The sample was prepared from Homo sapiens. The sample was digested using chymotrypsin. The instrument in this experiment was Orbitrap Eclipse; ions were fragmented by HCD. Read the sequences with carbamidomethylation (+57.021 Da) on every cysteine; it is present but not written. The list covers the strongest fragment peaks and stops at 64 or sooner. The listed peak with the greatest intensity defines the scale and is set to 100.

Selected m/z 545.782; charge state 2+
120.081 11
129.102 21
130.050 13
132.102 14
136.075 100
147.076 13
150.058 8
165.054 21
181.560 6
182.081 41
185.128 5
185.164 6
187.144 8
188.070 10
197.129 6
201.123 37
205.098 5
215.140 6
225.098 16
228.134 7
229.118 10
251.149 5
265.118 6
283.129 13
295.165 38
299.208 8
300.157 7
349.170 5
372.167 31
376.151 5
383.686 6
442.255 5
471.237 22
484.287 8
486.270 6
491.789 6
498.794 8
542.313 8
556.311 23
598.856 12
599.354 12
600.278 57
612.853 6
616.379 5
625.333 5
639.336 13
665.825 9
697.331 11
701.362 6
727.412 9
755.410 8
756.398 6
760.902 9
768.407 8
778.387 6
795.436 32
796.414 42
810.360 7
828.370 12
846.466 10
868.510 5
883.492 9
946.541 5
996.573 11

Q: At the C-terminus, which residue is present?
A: Leucine or isoleucine, L/I.

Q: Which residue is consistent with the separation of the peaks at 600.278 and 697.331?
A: Gap: 97.053 | Match: proline (P) | Residue mass: 97.053

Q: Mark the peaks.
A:
mz,ion
132.102,y_1
295.165,y_2
225.098,b_2
372.167,b_3
471.237,b_4
600.278,b_5
697.331,b_6
349.170,b_6++
778.387,b_7-H2O
120.081,immonium F
136.075,immonium Y

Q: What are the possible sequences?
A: SHFVEPVYL
Probability correct: 99%